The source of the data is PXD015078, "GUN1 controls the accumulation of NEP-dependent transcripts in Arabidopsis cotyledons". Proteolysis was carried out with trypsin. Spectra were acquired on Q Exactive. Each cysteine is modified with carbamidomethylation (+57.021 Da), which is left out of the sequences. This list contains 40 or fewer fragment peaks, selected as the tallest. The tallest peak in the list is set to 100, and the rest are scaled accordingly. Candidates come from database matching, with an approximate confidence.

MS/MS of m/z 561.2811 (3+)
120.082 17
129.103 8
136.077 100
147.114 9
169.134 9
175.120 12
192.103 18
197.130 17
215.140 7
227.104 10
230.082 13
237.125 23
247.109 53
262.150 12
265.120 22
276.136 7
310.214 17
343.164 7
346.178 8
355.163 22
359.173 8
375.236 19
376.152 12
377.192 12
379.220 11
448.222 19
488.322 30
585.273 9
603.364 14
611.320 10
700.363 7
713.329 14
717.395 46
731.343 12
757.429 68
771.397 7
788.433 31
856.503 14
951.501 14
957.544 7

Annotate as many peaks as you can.
imm. F = 120.082, imm. Y = 136.077, y(1) = 175.120, int. PE = 227.104, y(2) = 262.150, b(2) = 276.136, int. NDL = 343.164, int. FTP = 346.178, int. PEQ = 355.163, b(3)-18 = 359.173, y(3) = 375.236, y(4) = 488.322, b(5)-18 = 585.273, y(6)-17 = 700.363, b(6)-18 = 713.329, y(6) = 717.395, b(6) = 731.343, y(7)-17 = 771.397, y(7) = 788.433, y(8) = 951.501

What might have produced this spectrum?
{"QFTPEQYANDLISR": "99%"}

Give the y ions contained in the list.
y1, y2, y3, y4, y6, y7 and y8.

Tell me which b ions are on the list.
b2 and b6.